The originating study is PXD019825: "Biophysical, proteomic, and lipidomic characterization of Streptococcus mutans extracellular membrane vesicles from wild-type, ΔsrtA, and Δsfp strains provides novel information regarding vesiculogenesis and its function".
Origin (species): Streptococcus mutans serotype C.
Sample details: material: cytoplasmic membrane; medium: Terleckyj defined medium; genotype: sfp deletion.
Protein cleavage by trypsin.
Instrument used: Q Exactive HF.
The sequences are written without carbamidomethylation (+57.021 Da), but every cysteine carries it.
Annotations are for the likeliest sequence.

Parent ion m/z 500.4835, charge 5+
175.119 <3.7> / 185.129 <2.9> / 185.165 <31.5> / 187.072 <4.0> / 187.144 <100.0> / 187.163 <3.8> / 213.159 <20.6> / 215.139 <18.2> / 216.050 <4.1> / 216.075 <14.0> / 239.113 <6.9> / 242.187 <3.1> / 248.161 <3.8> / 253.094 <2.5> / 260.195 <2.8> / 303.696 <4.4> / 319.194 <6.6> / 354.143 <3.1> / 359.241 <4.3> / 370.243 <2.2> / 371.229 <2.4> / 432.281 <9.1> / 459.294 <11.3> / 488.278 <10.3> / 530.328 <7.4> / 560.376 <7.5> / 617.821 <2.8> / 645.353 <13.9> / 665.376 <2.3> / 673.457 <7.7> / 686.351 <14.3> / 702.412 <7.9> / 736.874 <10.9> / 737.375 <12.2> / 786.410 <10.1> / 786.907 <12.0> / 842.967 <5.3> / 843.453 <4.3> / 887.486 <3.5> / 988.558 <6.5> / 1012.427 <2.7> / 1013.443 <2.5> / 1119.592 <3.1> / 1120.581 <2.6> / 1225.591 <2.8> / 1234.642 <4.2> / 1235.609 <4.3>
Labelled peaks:
- 260.195: y2
- 459.294: y4
- 530.328: y5
- 645.353: y6
- 242.187: y2-H2O
- 370.243: y3-H2O
- 371.229: y3-NH3
Leading candidate: ETHKLIAEALLKYETLDAAQIK
Confidence in the match: uncertain
Measured neutral mass: 2497.381 Da
Further peaks fit a co-eluting peptide: TIVLVTHDMDEALKLATK, charge 4, m/z 500.28; its peaks: b2 215.139, y2 248.161, y4 432.281, y5 560.376, y6 673.457, y11 1234.642